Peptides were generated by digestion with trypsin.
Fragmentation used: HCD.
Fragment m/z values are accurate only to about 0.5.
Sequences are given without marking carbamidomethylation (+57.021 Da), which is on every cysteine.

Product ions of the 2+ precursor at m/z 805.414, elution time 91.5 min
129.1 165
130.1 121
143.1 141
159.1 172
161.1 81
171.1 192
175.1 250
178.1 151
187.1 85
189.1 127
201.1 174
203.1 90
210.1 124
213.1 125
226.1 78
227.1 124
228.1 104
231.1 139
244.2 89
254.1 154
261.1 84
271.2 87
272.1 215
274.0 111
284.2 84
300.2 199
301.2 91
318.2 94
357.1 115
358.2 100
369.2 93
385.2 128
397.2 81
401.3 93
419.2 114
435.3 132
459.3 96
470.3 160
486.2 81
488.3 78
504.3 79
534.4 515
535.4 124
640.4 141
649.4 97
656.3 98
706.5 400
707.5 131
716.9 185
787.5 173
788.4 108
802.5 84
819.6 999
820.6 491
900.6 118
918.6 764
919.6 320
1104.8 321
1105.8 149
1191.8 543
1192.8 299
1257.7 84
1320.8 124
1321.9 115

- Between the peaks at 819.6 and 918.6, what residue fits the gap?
  Here the gap is 99.0, a match for valine (V) with its residue mass of 99.1.

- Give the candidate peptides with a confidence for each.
  TSTESWVLGDVFLR (0.99)

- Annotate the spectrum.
  - immonium W, 159.1
- a2, 161.1
- b2-H2O, 171.1
- y1, 175.1
- b2, 189.1
- y2-NH3, 271.2
- b3-H2O, 272.1
- b4-H2O, 401.3
- b4, 419.2
- y3, 435.3
- b5-H2O, 488.3
- y4, 534.4
- y4 iso1, 535.4
- y5, 649.4
- y6, 706.5
- y6 iso1, 707.5
- y7, 819.6
- y7 iso1, 820.6
- y8, 918.6
- y8 iso1, 919.6
- y9, 1104.8
- y9 iso1, 1105.8
- y10, 1191.8
- y10 iso1, 1192.8
- y11, 1320.8
- y11 iso1, 1321.9

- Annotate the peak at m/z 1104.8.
  Ion: y9. m/z: 1104.8. Corresponds to the last 9 residues (WVLGDVFLR), charge 1+.